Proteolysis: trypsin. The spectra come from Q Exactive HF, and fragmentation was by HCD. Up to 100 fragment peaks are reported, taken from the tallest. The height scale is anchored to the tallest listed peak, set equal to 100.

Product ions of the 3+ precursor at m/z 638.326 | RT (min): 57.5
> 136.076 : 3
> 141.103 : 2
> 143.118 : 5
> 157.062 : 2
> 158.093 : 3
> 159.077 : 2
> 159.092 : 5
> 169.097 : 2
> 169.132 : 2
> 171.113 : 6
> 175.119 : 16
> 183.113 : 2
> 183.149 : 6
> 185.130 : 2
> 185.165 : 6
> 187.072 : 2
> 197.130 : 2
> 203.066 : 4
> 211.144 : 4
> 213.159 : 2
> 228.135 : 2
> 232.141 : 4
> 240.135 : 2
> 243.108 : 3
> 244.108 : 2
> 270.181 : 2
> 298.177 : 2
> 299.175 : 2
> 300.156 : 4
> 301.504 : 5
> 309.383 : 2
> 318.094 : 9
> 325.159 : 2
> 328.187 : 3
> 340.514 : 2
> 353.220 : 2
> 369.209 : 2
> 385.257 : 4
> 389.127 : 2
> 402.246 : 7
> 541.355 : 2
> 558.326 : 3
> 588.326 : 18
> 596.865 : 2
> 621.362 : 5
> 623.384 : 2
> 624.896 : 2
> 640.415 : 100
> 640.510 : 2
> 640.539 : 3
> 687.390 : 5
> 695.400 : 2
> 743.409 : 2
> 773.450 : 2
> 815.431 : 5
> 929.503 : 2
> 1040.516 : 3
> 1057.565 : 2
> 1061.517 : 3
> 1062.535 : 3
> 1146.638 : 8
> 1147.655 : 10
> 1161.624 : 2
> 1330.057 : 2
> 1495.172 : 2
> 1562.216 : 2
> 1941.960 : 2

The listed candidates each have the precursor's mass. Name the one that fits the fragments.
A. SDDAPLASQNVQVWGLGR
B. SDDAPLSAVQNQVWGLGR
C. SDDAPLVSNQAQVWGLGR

SDDAPLSAVQNQVWGLGR, labeled B. The b and y ion matches total 8 for A, 10 for B and 8 for C.

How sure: confident
Ions assigned:
- y1-NH3+, 158.093
- immonium W, 159.092
- y1+, 175.119
- b2+, 203.066
- int GLG, 228.135
- y2+, 232.141
- int PLS, 298.177
- b3+, 318.094
- b4+, 389.127
- y4+, 402.246
- y5+, 588.326
- y6+, 687.390
- y8+, 929.503
- y9+, 1057.565